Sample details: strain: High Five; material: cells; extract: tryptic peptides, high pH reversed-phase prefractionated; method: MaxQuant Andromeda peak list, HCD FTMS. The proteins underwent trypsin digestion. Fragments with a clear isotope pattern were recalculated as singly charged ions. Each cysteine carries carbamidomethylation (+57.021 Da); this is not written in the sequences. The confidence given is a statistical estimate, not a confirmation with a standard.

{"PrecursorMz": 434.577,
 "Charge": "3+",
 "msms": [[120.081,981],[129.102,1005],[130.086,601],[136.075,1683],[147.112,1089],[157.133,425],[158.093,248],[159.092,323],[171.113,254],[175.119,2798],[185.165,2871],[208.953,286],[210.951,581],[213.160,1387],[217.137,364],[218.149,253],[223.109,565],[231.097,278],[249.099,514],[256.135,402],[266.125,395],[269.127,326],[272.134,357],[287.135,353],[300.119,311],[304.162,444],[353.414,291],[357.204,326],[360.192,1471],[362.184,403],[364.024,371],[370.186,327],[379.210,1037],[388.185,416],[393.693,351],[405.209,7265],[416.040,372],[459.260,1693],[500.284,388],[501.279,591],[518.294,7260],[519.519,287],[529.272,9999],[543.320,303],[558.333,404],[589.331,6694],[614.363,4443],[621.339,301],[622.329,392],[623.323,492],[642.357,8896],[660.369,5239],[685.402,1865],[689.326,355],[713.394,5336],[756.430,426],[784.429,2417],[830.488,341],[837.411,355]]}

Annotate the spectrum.
158.093: y1-NH3; 171.113: GL internal; 175.119: y1; 231.097: TE internal; 256.135: b5-H2O++; 272.134: b2; 287.135: y2-NH3; 304.162: y2; 357.204: b7++; 388.185: y3-NH3; 405.209: y3; 500.284: y4-H2O; 501.279: a5; 518.294: y4; 529.272: b5; 589.331: y5; 614.363: a6; 642.357: b6; 660.369: y6; 685.402: a7; 713.394: b7; 756.430: y7-NH3; 784.429: b8

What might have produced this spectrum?
1. RDVTGLAALTER	0.99

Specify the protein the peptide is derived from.
Protein transport protein Sec31A isoform X1 (LOC113497802, A0A7E5VYH3, Trichoplusia ni), residues 706 to 717.

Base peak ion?
The annotation at m/z 529.272 is b5, which stands for the first 5 residues (RDVTG), charge 1+.

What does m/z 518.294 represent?
Assignment for m/z 518.294: y4, i.e. the last 4 residues (LTER), charge 1+.

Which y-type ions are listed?
y1, y2, y3, y4, y5 and y6.